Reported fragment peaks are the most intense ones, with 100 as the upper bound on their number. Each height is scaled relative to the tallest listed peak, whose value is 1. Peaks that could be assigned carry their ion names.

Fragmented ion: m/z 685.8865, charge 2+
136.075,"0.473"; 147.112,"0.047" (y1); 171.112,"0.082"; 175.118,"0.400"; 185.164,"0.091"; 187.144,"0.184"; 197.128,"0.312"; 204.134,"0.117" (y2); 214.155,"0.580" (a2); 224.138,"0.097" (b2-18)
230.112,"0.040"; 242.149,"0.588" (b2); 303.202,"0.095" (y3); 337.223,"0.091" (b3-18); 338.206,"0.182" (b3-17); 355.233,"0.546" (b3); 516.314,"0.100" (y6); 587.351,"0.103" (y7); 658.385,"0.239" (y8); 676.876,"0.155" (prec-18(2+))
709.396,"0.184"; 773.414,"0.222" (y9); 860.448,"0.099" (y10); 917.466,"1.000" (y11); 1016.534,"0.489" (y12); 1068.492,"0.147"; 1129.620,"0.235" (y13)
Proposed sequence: QLLVGSN[Deamidated]AAGGVVGK
How sure: confident
Formula: C59H103N17O20 | Calculated mass: 1369.7565 Da | Error: +1.4 ppm | Matched intensity: 72% | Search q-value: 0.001 | Neutral mass: 1369.758 Da | Order not shown by the fragments: Q1-L2, G10-V12

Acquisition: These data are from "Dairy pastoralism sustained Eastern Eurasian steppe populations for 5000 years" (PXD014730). The sample: organism: Homo sapiens (ancient); material: dental calculus; extract: demineralized, SP3 protein extraction. Enzyme: trypsin. Instrument: Q Exactive.